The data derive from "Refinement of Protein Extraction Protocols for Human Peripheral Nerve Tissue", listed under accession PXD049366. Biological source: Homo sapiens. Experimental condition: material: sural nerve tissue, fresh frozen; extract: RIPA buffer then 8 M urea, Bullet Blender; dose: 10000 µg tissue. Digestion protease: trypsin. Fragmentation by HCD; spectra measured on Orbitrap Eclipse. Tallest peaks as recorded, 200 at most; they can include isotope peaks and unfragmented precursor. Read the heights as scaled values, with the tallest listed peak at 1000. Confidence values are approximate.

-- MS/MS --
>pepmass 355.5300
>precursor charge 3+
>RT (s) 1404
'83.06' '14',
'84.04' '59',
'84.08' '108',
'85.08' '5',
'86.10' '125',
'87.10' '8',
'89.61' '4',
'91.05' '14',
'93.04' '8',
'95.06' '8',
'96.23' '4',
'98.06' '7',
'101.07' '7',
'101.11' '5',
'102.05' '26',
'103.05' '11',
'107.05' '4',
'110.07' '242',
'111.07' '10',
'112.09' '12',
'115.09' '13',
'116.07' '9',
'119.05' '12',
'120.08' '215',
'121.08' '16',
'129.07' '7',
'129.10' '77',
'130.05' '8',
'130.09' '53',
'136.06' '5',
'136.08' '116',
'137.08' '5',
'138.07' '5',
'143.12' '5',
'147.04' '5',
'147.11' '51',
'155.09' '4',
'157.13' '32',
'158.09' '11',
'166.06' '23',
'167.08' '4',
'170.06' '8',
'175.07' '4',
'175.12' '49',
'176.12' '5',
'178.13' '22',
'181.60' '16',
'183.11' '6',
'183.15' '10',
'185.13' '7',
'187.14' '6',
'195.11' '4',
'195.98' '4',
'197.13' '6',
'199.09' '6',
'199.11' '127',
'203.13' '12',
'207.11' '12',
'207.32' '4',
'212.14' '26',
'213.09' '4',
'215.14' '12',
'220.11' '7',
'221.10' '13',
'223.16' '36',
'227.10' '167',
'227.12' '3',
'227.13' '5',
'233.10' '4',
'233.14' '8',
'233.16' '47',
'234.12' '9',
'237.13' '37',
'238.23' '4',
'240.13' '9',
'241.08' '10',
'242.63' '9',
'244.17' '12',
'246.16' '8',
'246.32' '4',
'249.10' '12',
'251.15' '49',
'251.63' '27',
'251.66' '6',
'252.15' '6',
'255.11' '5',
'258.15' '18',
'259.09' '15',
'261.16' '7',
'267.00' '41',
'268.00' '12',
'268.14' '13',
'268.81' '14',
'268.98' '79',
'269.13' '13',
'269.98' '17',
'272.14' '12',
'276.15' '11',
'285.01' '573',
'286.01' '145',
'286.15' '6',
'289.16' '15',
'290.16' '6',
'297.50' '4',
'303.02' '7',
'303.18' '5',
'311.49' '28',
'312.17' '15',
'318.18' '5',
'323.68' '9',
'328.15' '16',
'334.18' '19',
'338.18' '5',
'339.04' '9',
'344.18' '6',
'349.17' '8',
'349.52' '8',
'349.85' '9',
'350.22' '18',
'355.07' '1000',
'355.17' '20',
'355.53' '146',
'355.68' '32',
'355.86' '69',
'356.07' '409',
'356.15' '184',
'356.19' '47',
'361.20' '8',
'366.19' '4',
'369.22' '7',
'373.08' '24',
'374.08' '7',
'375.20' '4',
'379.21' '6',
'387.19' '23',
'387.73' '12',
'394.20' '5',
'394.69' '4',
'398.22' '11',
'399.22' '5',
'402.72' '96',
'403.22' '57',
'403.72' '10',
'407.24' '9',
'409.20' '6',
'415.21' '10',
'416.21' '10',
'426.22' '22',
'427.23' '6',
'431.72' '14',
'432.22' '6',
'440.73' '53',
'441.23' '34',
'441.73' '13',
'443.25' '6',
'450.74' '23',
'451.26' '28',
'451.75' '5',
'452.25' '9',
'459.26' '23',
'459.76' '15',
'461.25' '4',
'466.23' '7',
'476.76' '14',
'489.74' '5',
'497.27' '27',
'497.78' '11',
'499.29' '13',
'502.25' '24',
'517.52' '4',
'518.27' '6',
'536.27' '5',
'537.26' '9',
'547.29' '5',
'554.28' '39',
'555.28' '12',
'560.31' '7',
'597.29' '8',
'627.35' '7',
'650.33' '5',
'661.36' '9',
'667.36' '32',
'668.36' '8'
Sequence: FIHLQHNR
P(correct): 98%
Modified residues: none
Precursor mass error: +0.6 ppm
Matched intensity: 25%
Cleavages seen: 7 of 7
Protein's organism: Homo sapiens
Precursor neutral mass: 1063.568 Da
Stretches of unproven order: none
Peak identities: 175.12 y1, 289.16 y2, 426.22 y3, 554.28 y4, 667.36 y5, 334.18 y5++, 402.72 y6++, 268.81 y6+++, 459.26 y7++, 261.16 b2, 398.22 b3, 158.09 y1-NH3, 272.14 y2-NH3, 536.27 y4-H2O, 537.26 y4-NH3, 269.13 y4-NH3++, 650.33 y5-NH3, 394.20 y6-NH3++, 450.74 y7-NH3++, 233.16 a2, 349.85 p-NH3+++, 355.53 p+++, 379.21 int(HLQ), 84.04 imm(Q-NH3), 86.10 imm(L/I), 101.07 imm(Q), 110.07 imm(H), 112.09 imm(R-NH3), 120.08 imm(F), 87.10 imm(L/I) M+1, 111.07 imm(H) M+1, 121.08 imm(F) M+1, 176.12 y1 M+1, 290.16 y2 M+1, 355.86 p+++ M+1, 399.22 b3 M+1, 403.22 y6++ M+1, 403.72 y6++ M+2, 427.23 y3 M+1, 459.76 y7++ M+1, 555.28 y4 M+1, 668.36 y5 M+1